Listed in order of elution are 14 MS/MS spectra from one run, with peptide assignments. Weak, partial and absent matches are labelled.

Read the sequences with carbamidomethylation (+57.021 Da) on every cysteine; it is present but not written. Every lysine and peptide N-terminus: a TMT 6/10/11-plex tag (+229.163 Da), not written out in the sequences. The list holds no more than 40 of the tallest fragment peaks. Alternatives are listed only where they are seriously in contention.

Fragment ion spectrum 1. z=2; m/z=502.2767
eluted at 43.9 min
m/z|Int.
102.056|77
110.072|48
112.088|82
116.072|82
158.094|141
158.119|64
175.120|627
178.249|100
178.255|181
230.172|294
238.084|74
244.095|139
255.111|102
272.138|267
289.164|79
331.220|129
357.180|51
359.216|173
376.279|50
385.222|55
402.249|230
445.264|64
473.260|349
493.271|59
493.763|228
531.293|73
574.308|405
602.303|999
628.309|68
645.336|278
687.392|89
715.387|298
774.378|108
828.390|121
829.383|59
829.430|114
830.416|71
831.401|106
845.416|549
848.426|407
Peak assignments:
- 175.12: y1
- 289.16: y2
- 402.25: y3
- 531.29: y4
- 473.26: b3
- 602.30: b4
- 715.39: b5
- 829.43: b6
- 158.09: y1-NH3
- 272.14: y2-NH3
- 385.22: y3-NH3
- 445.26: a3
- 574.31: a4
- 687.39: a5
- 493.27: parent-H2O^2
- 493.76: parent-NH3^2
- 357.18: internal-ELN
- 102.06: Imm-E
- 112.09: Imm-R-NH3
- 230.17: tag ion
Match: GDAELNR, tentative

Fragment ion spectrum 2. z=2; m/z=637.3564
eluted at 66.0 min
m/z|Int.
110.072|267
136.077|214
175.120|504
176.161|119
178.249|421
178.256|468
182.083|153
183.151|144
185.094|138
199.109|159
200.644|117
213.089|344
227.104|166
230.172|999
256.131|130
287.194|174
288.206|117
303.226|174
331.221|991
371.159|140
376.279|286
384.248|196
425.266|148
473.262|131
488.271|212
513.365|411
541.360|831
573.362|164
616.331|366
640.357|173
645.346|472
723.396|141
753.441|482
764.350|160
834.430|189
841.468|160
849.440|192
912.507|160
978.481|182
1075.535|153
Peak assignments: nothing assigned
Match: no peptide assigned

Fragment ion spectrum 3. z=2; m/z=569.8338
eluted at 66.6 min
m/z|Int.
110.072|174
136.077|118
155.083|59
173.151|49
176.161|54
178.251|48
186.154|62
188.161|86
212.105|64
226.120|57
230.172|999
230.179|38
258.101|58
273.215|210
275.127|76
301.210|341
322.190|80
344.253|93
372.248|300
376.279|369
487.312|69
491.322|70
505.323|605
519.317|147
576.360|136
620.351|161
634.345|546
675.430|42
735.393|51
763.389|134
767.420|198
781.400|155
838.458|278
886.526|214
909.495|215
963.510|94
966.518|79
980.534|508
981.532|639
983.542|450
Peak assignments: nothing assigned
Match: none found

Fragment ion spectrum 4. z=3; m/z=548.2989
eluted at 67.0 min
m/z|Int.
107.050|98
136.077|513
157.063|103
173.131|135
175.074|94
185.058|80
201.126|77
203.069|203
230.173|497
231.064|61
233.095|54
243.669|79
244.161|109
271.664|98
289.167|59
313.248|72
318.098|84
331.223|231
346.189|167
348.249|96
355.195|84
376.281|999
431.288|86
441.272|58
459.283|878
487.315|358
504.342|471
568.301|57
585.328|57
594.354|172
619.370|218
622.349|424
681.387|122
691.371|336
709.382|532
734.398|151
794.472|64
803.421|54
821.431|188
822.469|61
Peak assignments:
- 376.28: y1
- 504.34: y2
- 619.37: y3
- 734.40: y4
- 821.43: y5
- 331.22: b1
- 459.28: b2
- 622.35: b3
- 709.38: b4
- 822.47: b5
- 487.32: y2-NH3
- 244.16: y2-NH3^2
- 803.42: y5-H2O
- 441.27: b2-H2O
- 691.37: b4-H2O
- 431.29: a2
- 594.35: a3
- 681.39: a4
- 794.47: a5
- 173.13: internal-SL-CO
- 175.07: internal-SD-CO
- 185.06: internal-SD-H2O
- 201.13: internal-SL
- 203.07: internal-SD
- 231.06: internal-DD
- 318.10: internal-SDD
- 136.08: Imm-Y
- 230.17: tag ion
Match: TQYSLSDDQK, confident

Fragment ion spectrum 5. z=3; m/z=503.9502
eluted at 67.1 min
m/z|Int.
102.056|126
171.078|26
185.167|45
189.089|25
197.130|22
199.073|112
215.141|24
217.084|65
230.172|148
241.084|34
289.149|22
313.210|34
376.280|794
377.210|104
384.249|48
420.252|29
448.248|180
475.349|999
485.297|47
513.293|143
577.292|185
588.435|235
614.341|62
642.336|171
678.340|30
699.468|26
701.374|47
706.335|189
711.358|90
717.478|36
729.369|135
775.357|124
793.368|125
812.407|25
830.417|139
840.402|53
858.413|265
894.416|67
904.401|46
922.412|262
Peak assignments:
- 376.28: y1
- 475.35: y2
- 588.44: y3
- 717.48: y4
- 377.21: b1
- 448.25: b2
- 577.29: b3
- 706.34: b4
- 793.37: b5
- 922.41: b6
- 699.47: y4-H2O
- 384.25: b2-CH4SO
- 513.29: b3-CH4SO
- 642.34: b4-CH4SO
- 729.37: b5-CH4SO
- 775.36: b5-H2O
- 858.41: b6-CH4SO
- 904.40: b6-H2O
- 420.25: a2
- 678.34: a4
- 894.42: a6
- 189.09: internal-ES-CO
- 199.07: internal-ES-H2O
- 217.08: internal-ES
- 102.06: Imm-E
- 230.17: tag ion
Match: M[Oxidation]AEESEIVK, confident

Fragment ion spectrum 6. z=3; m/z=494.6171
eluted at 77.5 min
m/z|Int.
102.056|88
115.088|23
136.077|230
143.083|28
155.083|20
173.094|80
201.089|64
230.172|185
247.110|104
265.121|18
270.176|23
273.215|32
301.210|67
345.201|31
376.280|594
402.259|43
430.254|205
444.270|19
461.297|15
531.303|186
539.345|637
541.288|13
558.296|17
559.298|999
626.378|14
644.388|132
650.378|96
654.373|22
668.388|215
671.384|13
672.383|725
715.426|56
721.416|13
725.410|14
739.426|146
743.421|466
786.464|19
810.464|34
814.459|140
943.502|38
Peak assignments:
- 376.28: y1
- 539.35: y2
- 270.18: y2^2
- 668.39: y3
- 739.43: y4
- 810.46: y5
- 301.21: b1
- 430.25: b2
- 559.30: b3
- 672.38: b4
- 743.42: b5
- 814.46: b6
- 943.50: b7
- 650.38: y3-H2O
- 721.42: y4-H2O
- 541.29: b3-H2O
- 654.37: b4-H2O
- 725.41: b5-H2O
- 273.22: a1
- 402.26: a2
- 531.30: a3
- 644.39: a4
- 715.43: a5
- 786.46: a6
- 115.09: internal-AA-CO
- 143.08: internal-AA
- 173.09: internal-AE-CO
- 201.09: internal-AE
- 102.06: Imm-E
- 136.08: Imm-Y
- 230.17: tag ion
Match: AEELAAEYK, confident

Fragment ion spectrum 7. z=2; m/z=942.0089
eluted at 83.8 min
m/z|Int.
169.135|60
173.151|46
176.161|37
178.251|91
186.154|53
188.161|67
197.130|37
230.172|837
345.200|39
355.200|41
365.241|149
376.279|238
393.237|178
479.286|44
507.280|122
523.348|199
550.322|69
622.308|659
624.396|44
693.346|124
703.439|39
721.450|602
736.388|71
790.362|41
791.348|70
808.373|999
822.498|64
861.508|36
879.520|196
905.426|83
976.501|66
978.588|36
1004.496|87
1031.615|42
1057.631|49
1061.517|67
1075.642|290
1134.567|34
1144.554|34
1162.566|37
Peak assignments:
- 376.28: y1
- 523.35: y2
- 624.40: y3
- 721.45: y4
- 822.50: y5
- 879.52: y6
- 978.59: y7
- 1075.64: y8
- 393.24: b1
- 507.28: b2
- 622.31: b3
- 693.35: b4
- 808.37: b5
- 905.43: b6
- 1004.50: b7
- 1061.52: b8
- 1162.57: b9
- 703.44: y4-H2O
- 861.51: y6-H2O
- 1057.63: y8-H2O
- 790.36: b5-H2O
- 791.35: b5-NH3
- 1144.55: b9-H2O
- 365.24: a1
- 479.29: a2
- 976.50: a7
- 1134.57: a9
- 169.14: internal-PV-CO
- 197.13: internal-PV
- 355.20: internal-PVGT
- 230.17: tag ion
Match: YNDADPVGTPTFK, confident

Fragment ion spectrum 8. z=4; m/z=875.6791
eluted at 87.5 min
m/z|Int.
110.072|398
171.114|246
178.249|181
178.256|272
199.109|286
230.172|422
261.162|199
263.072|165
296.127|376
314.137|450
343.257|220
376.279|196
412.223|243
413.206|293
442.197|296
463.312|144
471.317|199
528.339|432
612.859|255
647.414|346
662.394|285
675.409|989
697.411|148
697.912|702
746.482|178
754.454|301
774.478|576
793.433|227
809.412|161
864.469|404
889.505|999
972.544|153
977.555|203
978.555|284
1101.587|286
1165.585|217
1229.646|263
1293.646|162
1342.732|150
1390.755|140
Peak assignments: nothing assigned
Match: unassigned

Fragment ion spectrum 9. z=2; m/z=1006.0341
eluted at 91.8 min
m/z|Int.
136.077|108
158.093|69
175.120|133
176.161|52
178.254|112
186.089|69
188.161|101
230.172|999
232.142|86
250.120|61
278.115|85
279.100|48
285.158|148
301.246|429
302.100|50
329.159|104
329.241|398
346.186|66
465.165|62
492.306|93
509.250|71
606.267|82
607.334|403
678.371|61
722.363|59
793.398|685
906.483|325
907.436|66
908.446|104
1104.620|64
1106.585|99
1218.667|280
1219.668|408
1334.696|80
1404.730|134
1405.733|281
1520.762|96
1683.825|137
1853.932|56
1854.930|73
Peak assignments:
- 175.12: y1
- 232.14: y2
- 346.19: y3
- 509.25: y4
- 722.36: y6
- 907.44: y8
- 1218.67: y11
- 1404.73: y13
- 329.24: b1
- 492.31: b2
- 607.33: b3
- 678.37: b4
- 793.40: b5
- 906.48: b6
- 1104.62: b8
- 158.09: y1-NH3
- 329.16: y3-NH3
- 606.27: y5-NH3
- 301.25: a1
- 186.09: internal-GQ
- 250.12: internal-NY-CO
- 278.12: internal-NY
- 279.10: internal-YD
- 285.16: internal-VGQ
- 302.10: internal-DAD
- 465.17: internal-YDAD
- 136.08: Imm-Y
- 230.17: tag ion
- 1219.67: y11 13C
Match: VYDADLVVGQVNYNGR, confident

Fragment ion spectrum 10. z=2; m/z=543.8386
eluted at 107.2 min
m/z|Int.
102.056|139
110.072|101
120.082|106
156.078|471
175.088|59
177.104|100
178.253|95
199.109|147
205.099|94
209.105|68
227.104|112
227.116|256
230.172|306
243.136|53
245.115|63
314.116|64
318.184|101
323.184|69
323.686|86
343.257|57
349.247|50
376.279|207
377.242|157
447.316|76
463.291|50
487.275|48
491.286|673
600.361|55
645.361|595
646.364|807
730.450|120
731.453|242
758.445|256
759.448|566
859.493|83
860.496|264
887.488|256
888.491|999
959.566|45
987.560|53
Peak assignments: nothing assigned
Match: no peptide assigned

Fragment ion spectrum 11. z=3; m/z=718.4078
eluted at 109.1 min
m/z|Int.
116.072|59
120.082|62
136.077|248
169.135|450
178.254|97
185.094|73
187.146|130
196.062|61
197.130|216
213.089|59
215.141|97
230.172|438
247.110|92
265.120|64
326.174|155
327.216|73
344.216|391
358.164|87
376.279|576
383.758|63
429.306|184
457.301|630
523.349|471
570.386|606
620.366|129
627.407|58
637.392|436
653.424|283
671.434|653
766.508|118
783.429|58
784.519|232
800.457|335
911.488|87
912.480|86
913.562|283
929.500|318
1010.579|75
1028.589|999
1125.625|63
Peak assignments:
- 376.28: y1
- 523.35: y2
- 637.39: y3
- 800.46: y4
- 929.50: y5
- 344.22: b1
- 457.30: b2
- 570.39: b3
- 671.43: b4
- 784.52: b5
- 913.56: b6
- 1028.59: b7
- 620.37: y3-NH3
- 783.43: y4-NH3
- 911.49: y5-H2O
- 912.48: y5-NH3
- 653.42: b4-H2O
- 766.51: b5-H2O
- 1010.58: b7-H2O
- 429.31: a2
- 169.14: internal-PV-CO
- 185.09: internal-DP-CO
- 187.15: internal-IT-CO
- 197.13: internal-PV
- 213.09: internal-DP
- 215.14: internal-IT
- 326.17: internal-PVE
- 358.16: internal-LED
- 120.08: Imm-F
- 136.08: Imm-Y
- 230.17: tag ion
Match: NIITLEDPVEYNFK, confident

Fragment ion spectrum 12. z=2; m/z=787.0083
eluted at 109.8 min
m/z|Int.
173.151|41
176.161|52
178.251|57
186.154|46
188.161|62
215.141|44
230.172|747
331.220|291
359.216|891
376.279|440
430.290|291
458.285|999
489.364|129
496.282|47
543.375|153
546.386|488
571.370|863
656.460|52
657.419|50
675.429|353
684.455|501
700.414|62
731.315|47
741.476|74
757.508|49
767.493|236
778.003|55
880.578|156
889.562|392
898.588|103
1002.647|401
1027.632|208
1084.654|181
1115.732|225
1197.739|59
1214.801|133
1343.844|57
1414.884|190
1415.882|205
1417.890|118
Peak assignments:
- 376.28: y1
- 489.36: y2
- 546.39: y3
- 675.43: y4
- 889.56: y6
- 1002.65: y7
- 1115.73: y8
- 1214.80: y9
- 359.22: b1
- 458.29: b2
- 571.37: b3
- 684.46: b4
- 898.59: b6
- 1027.63: b7
- 1084.65: b8
- 1197.74: b9
- 657.42: y4-H2O
- 767.49: b5-H2O
- 880.58: b6-H2O
- 331.22: a1
- 430.29: a2
- 543.38: a3
- 656.46: a4
- 778.00: parent-H2O^2
- 215.14: internal-LT
- 230.17: tag ion
Match: EVILTIEGLK, confident

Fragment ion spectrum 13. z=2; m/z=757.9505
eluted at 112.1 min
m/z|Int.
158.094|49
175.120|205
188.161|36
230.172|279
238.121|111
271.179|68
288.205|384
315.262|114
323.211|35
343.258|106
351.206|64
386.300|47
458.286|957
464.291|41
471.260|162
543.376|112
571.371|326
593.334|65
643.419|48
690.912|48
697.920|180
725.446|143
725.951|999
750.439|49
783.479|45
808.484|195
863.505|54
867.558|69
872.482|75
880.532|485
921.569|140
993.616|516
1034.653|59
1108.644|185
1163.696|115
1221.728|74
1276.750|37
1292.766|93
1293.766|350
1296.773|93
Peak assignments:
- 175.12: y1
- 288.21: y2
- 643.42: y5
- 343.26: b1
- 458.29: b2
- 571.37: b3
- 725.45: b5
- 872.48: b6
- 158.09: y1-NH3
- 271.18: y2-NH3
- 783.48: y7-CH4SO
- 880.53: y8-CH4SO
- 993.62: y9-CH4SO
- 1108.64: y10-CH4SO
- 808.48: b6-CH4SO
- 921.57: b7-CH4SO
- 1034.65: b8-CH4SO
- 1163.70: b9-CH4SO
- 315.26: a1
- 543.38: a3
- 725.95: parent-CH4SO^2
- 230.17: tag ion
Match: LDIPGM[Oxidation]ILEIR, confident

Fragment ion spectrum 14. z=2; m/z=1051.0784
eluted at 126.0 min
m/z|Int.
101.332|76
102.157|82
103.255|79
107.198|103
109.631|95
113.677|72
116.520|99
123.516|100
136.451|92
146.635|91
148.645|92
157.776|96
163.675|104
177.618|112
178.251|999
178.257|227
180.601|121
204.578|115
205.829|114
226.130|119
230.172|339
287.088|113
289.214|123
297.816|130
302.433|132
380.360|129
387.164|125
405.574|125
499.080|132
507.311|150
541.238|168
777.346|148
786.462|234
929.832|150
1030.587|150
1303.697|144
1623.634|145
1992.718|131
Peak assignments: nothing assigned
Match: unknown

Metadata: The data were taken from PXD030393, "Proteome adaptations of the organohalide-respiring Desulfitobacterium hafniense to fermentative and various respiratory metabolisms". Derived from Desulfitobacterium hafniense DCB-2. Recorded for this sample: strain: DCB-2; material: cells; extract: OFF-Gel peptide fraction; fraction: 01. Protein cleavage by trypsin. These are HCD spectra acquired on Orbitrap Fusion Lumos.